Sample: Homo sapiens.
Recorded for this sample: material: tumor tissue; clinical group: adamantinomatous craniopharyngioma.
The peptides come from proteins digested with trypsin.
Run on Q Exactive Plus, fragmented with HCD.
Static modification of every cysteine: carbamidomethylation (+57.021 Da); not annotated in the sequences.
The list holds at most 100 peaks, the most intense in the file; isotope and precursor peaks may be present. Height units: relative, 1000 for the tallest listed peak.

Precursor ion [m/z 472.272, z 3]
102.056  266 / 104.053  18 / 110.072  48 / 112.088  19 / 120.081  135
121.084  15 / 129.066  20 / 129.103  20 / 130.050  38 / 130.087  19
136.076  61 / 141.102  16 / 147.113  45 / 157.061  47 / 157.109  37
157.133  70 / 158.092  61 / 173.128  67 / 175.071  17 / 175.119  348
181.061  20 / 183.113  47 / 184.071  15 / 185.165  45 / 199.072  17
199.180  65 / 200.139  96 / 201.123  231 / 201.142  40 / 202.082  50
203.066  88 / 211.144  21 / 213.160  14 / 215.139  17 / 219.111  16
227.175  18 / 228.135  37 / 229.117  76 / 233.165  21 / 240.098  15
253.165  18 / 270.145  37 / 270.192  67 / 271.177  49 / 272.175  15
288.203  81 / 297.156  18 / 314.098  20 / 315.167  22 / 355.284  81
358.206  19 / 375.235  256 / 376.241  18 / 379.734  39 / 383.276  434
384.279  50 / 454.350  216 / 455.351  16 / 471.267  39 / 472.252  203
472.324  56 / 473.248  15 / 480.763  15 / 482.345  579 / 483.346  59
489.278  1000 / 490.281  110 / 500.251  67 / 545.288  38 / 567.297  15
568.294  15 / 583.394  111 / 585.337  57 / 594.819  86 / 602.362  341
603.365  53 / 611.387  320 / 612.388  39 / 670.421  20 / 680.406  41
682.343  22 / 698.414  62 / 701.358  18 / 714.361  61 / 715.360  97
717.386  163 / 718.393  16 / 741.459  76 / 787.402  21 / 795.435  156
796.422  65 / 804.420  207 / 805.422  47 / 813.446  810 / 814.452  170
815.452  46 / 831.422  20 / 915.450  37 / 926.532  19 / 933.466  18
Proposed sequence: RLLVESDINSIR
ID confidence: 99%
Modified residues: none
Intensity explained: 82%
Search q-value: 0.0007
Taxon: Homo sapiens
Measured neutral mass: 1413.794 Da
Assignments: y4 (489.278), b7 (813.446), b4 (482.345), b3 (383.276), y1 (175.119), y5 (602.362), b5 (611.387), imm(E) (102.056), y3 (375.235), internal SI (201.123), a4 (454.350), y7 (804.420), b7 iso1 (814.452), y6 (717.386), b7-H2O (795.435), a5 (583.394), y4 iso1 (490.281), internal IN-CO (200.139), internal SD (203.066), y2 (288.203), a3 (355.284), internal VE (229.117), b2 (270.192), internal SI-CO (173.128), b7-NH3 (796.422), internal LL-CO (199.180), b6 (698.414), y1-NH3 (158.092), b4 iso1 (483.346), y5-NH3 (585.337), y5 iso1 (603.365), internal NS (202.082), b3 iso1 (384.279), y2-NH3 (271.177), y7 iso1 (805.422), internal SI-H2O (183.113), b7 iso2 (815.452), internal LV-CO (185.165), b6-H2O (680.406), b5 iso1 (612.388), y4-H2O (471.267), internal IN (228.135), y8-H2O (915.450), y1-H2O (157.109), internal INS (315.167), b4-NH3++ (233.165), a6 (670.421), b8 (926.532), y3-NH3 (358.206), imm(R-NH3) (112.088), y8 (933.466), y3 iso1 (376.241), b2-NH3 (253.165), internal LL (227.175), internal INS-H2O (297.156), internal SD-CO (175.071), y6 iso1 (718.393), a4 iso1 (455.351), internal NS-H2O (184.071), internal LV (213.160)